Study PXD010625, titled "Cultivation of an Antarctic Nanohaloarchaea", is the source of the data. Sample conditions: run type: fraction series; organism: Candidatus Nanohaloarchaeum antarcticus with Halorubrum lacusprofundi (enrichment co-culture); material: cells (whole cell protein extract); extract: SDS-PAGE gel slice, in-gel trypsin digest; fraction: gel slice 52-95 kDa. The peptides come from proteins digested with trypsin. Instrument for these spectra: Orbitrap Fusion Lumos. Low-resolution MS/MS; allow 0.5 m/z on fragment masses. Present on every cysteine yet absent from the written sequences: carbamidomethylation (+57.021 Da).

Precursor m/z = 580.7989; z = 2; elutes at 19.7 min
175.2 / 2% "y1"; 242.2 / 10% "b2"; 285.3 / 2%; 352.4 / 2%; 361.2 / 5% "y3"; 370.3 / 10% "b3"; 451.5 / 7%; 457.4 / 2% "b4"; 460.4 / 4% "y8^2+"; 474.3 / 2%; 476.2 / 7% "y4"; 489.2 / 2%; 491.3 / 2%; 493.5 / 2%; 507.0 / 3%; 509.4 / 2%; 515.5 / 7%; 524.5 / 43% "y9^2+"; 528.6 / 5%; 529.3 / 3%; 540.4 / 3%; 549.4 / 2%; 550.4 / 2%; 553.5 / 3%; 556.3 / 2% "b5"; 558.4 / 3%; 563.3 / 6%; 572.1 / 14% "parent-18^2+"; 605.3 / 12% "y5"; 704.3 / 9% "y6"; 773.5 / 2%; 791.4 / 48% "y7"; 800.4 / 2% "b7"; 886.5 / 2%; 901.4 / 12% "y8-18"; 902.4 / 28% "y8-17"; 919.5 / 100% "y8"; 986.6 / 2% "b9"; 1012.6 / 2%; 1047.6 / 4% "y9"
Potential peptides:
1) IKQSVEDADR: 0.99
Chemical formula: C47H81N15O19; Theoretical neutral mass: 1159.5833 Da; Precursor error: -0.1 ppm; Intensity explained: 83%; Bonds covered: 8 of 9; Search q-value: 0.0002